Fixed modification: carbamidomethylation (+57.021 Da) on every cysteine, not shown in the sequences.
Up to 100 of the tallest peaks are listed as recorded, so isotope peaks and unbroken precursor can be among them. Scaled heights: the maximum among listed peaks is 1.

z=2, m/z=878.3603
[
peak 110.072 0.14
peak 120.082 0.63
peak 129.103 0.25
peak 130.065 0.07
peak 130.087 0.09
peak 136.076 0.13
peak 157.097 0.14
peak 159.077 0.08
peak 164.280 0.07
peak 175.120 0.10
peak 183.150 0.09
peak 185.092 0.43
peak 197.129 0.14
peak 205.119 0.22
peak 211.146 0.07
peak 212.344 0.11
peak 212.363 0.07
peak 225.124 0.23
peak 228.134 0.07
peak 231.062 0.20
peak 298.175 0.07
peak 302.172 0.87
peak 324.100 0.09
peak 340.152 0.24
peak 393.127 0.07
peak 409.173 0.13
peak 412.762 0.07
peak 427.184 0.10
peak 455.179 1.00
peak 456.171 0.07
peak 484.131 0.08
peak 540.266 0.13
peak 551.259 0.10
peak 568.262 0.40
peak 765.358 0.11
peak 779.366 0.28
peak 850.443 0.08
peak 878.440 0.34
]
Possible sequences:
  (pyro)-QLDDLCYCMTGNPSV (strong, 90%)
Modifications: cyclisation to pyroglutamate on the N-terminus; Molecular formula: C72H110N18O27S3; Calculated mass: 1754.6950 Da; Share of listed intensity explained: 60%; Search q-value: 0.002; From protein: Scleritin (I1VRM5); Protein positions: 141-155; Precursor neutral mass: 1754.706 Da
Explained peaks: Imm-Y = 136.08 | internal-PS-28 = 157.10 | internal-TG = 159.08 | internal-PS = 185.09 | a2 = 197.13 | y2 = 205.12 | b2 = 225.12 | internal-DD = 231.06 | y3 = 302.17 | internal-CY = 324.10 | b3 = 340.15 | internal-CMT = 393.13 | a4 = 427.18 | b4 = 455.18 | internal-CYC = 484.13 | a5 = 540.27 | b5 = 568.26

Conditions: Organism: Corallium rubrum. Sample conditions: material: sclerites; extract: insoluble organic matrix (acetic acid insoluble); setting: aquarium-cultured colonies, 18 °C seawater. Protein cleavage by trypsin. The data come from Q Exactive HF.